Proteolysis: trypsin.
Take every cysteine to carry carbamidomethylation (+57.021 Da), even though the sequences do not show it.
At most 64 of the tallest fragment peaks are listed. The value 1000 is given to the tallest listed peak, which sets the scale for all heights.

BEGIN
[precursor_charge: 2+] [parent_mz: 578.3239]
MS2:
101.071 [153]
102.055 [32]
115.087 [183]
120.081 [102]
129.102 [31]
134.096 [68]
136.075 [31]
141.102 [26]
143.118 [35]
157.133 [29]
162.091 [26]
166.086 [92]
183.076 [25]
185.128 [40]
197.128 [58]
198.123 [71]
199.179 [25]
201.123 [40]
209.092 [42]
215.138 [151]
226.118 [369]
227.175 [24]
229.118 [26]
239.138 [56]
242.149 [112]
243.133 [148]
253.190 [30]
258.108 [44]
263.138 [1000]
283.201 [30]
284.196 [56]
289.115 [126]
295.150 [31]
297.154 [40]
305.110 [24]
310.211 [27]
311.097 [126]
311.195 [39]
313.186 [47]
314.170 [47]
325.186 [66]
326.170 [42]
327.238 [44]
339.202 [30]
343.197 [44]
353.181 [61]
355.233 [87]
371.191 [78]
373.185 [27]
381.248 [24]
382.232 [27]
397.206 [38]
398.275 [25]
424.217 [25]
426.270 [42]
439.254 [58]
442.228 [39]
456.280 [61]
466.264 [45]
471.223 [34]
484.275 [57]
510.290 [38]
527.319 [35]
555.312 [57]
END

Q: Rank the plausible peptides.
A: LEAGLLAPQPF
Estimated confidence: secure
Not ruled out: none close

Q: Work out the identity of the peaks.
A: 166.086: y1; 263.138: y2; 243.133: b2; 314.170: b3; 371.191: b4; 484.275: b5; 373.185: y3-18; 471.223: y4-17; 353.181: b4-18; 466.264: b5-18; 215.138: a2; 343.197: a4; 456.280: a5; 242.149: int(AGL); 258.108: int(EAG); 284.196: int(GLL); 297.154: int(APQ); 355.233: int(AGLL); 101.071: imm(Q); 102.055: imm(E); 120.081: imm(F)

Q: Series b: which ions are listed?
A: b2, b3, b4 and b5.